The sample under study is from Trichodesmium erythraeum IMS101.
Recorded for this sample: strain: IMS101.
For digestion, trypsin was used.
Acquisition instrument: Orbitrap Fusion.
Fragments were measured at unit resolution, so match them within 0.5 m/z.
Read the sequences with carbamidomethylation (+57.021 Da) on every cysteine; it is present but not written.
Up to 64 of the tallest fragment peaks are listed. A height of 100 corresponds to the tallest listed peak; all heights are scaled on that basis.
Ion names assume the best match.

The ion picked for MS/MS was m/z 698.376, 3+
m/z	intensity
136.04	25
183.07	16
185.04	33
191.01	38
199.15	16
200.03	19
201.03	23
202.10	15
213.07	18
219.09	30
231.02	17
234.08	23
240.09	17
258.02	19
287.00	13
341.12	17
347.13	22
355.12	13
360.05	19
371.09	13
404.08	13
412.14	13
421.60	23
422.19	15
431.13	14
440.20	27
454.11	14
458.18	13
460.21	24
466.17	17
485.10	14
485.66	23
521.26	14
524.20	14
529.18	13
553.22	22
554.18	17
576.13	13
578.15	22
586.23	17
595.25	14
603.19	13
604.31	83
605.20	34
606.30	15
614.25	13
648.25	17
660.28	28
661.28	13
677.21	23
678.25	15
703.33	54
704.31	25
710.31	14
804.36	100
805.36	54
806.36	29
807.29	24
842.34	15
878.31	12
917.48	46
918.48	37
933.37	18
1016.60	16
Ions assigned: y2 = 234.08 | y3 = 347.13 | y4 = 460.21 | y6 = 604.31 | y7 = 703.33 | y8 = 804.36 | y9 = 917.48 | y10 = 1016.60 | b2 = 219.09 | b5 = 578.15 | b6 = 677.21 | b8 = 878.31 | y6-H2O = 586.23 | b2-H2O = 201.03 | b4-H2O = 431.13 | a2 = 191.01 | y6+i = 605.20 | y7+i = 704.31 | y8+i = 805.36
Putative IDs: {"AFTEEVNSAQVITVGSIISK": "very strong, 99%"}
Molecular formula: C92H153N23O32
Monoisotopic mass: 2092.1052 Da
Intensity explained: 45%
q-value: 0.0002
Organism: Trichodesmium erythraeum